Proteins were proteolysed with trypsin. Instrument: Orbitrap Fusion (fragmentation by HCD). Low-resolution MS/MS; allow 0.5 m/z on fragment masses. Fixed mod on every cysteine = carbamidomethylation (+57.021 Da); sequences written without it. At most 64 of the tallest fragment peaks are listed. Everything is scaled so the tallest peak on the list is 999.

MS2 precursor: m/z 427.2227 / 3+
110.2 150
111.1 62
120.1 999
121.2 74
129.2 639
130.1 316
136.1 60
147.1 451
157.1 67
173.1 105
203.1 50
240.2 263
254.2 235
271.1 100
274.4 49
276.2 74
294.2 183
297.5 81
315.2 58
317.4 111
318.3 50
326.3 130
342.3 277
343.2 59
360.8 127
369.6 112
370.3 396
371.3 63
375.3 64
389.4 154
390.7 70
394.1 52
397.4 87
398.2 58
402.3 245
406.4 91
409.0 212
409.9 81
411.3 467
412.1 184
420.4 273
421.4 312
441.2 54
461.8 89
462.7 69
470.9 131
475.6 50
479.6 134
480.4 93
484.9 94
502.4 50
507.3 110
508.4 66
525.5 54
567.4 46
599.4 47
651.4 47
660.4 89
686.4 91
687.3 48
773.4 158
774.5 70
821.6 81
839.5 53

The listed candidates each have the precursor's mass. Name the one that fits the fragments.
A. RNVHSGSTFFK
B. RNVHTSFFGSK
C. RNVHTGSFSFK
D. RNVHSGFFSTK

A (RNVHSGSTFFK).

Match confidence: high, 99%
Fragment matches:
110.2	Imm-H
120.1	Imm-F
129.2	a1
136.1	b2^2+
147.1	y1
254.2	b4^2+ or b2-NH3
271.1	b2
276.2	y2-H2O
294.2	y2
315.2	y5^2+
317.4	b6-H2O^2+
326.3	b6^2+
342.3	a3
360.8	b7-H2O^2+
411.3	b8-H2O^2+
420.4	b8^2+
421.4	precursor-H2O^3+
441.2	y3
484.9	b9-H2O^2+
507.3	b4
567.4	b10^2+
651.4	b6
686.4	y6
687.3	y6 isotope
773.4	y7
774.5	y7 isotope
839.5	b8